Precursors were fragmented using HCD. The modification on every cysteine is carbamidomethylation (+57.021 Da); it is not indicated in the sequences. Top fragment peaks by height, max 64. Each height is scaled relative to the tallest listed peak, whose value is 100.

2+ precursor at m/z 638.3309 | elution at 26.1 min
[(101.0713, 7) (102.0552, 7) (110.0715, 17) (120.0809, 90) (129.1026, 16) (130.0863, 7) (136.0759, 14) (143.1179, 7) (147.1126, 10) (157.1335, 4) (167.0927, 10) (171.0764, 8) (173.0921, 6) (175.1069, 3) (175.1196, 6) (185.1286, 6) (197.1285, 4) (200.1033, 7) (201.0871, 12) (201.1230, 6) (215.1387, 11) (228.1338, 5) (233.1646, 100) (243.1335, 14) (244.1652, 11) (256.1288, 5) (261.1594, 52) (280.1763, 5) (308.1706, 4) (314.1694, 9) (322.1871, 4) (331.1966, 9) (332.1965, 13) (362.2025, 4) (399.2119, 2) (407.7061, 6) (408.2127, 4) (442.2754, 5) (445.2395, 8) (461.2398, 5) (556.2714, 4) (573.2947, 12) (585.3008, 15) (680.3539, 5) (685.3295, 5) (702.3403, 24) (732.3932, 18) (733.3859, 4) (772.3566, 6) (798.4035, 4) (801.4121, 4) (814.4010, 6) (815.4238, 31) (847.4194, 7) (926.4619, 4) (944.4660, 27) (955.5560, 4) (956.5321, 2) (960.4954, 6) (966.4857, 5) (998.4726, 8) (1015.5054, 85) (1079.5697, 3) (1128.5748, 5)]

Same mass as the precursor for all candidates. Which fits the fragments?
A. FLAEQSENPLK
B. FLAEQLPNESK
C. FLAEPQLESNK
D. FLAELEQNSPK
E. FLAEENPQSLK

D

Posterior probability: 99%
Assigned peaks: 101.07 [Imm-Q] | 102.06 [Imm-E] | 120.08 [Imm-F] | 129.10 [y1-H2O] | 130.09 [y1-NH3] | 147.11 [y1] | 157.13 [internal-LA-CO] | 173.09 [internal-AE-CO] | 185.13 [internal-LA] | 201.09 [internal-AE] | 215.14 [internal-EL-CO] | 233.16 [a2] | 243.13 [internal-EL] | 244.17 [y2] | 261.16 [b2] | 314.17 [y3-NH3] | 331.20 [y3] | 332.20 [b3] | 399.21 [y7-H2O++] | 408.21 [y7++] | 445.24 [y4] | 461.24 [b4] | 556.27 [y5-NH3] | 573.29 [y5] | 702.34 [y6] | 798.40 [y7-NH3] | 814.40 [b7-NH3] | 815.42 [y7] | 926.46 [y8-H2O] | 944.47 [y8] | 998.47 [y9-NH3] | 1015.51 [y9]